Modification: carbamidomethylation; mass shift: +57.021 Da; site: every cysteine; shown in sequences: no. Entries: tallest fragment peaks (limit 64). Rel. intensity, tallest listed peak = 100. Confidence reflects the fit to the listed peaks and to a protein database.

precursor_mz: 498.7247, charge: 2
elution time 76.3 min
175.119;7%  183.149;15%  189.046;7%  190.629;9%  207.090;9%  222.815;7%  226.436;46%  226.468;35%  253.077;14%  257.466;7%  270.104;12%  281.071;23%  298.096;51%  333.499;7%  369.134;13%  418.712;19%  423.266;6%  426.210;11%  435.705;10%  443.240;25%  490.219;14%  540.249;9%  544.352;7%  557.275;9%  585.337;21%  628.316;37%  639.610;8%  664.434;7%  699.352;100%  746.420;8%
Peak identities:
mz,ion
175.119,y1
443.240,y4
557.275,y5
628.316,y6
699.352,y7
418.712,y8++
298.096,b2
369.134,b3
426.210,y4-NH3
540.249,y5-NH3
270.104,a2
490.219,parent-NH3++
Ranked matches: {"CHAANPNGR": 0.99}
Modified residues: only the fixed ones | Elemental formula: C38H61N17O13S | Theoretical neutral mass: 995.4355 Da | Mass error: -0.7 ppm | Intensity explained: 55% | Cleavages seen: 6 of 8 | Protein match: Fibrinogen beta chain (FGB, P02675) | Protein positions: 437-445 | Organism: Homo sapiens

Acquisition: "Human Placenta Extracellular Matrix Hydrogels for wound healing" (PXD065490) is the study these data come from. The origin of the sample is Homo sapiens. Conditions of this sample: material: decellularized placental extracellular matrix. The peptides result from digestion with trypsin. Spectra were acquired on Orbitrap Exploris 480.